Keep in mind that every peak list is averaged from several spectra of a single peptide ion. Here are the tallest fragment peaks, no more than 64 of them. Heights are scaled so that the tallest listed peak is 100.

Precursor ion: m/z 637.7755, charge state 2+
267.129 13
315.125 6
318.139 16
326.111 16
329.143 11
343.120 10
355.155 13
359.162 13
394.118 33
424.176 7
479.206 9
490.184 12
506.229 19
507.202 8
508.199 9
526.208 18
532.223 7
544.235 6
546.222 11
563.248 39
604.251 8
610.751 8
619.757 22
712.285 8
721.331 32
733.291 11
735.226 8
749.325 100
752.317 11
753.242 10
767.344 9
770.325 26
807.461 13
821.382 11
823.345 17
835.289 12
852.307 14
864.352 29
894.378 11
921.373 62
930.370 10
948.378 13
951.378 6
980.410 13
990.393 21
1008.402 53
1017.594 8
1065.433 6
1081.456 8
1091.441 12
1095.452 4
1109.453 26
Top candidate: RSDFGWN[Deamidated]GSTF
Estimated probability: 0.99
Also possible: n/a
Mods: deamidation on N7
Molecular formula: C57H75N15O19
Explained intensity: 55%
Order not fixed by the main ion series: R1-D3
Interpreted peaks:
y2 267.129
b3 359.162
b4 506.229
y5-H2O 508.199
y5 526.208
b5-NH3 546.222
b5 563.248
y6 712.285
a6 721.331
b6 749.325
b7 864.352
b8 921.373
a9 980.410
b9-H2O 990.393
b9 1008.402
a10 1081.456
b10-H2O 1091.441
b10 1109.453

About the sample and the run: The sample originates from Zea mays. Spectra were acquired by CID fragmentation.